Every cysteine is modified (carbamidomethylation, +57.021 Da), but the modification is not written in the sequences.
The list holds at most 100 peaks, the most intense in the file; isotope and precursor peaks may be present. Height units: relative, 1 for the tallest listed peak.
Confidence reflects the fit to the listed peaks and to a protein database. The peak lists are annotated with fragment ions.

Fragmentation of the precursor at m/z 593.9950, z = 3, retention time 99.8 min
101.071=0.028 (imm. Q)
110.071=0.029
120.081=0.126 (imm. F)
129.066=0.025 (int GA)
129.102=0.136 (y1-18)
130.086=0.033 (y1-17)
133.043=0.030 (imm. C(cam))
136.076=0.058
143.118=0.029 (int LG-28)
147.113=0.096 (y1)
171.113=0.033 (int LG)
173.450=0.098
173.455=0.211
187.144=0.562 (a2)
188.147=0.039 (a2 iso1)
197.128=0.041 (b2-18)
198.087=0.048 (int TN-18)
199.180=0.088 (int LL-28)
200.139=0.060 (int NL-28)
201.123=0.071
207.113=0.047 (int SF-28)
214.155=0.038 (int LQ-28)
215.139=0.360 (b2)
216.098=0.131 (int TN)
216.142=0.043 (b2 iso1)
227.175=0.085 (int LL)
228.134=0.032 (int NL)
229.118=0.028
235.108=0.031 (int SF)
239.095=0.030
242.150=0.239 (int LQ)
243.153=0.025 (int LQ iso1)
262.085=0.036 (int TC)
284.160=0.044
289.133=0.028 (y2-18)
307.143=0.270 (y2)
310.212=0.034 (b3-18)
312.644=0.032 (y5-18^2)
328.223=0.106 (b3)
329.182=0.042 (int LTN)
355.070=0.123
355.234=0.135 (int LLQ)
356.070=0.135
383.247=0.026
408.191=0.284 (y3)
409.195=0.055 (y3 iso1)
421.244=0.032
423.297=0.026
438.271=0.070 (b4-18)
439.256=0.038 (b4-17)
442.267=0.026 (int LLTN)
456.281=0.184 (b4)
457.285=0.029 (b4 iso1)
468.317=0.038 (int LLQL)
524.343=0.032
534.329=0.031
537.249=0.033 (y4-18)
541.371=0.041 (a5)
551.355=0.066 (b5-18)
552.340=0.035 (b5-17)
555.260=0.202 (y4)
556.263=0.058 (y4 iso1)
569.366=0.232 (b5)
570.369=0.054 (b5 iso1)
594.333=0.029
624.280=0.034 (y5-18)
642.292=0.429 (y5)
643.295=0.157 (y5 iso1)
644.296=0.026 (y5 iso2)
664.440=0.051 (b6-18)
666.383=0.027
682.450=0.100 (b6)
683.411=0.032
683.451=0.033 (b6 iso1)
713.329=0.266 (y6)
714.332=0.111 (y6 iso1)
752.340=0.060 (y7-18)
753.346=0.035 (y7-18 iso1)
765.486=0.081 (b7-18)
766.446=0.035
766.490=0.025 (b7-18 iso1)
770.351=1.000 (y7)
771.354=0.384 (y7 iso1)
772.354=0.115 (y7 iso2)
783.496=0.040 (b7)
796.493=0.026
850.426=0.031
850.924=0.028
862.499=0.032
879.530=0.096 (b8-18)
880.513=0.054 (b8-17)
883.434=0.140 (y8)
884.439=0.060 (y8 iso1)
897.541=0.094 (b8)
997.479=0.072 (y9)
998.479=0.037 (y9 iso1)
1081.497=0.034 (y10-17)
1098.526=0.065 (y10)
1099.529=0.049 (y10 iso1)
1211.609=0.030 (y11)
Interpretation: TLLQLLTNLGASFTCK 99%
Mods: only the fixed ones | Molecular formula: C79H134N20O24S | Explained intensity: 87% | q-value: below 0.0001 | Precursor neutral mass: 1778.963 Da | Order taken from the database: T1-L2

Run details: The study covers Sulfurospirillum multivorans and Sulfurospirillum cavolei NBRC 109482. Proteolysis: trypsin. Setup: Orbitrap Fusion, HCD.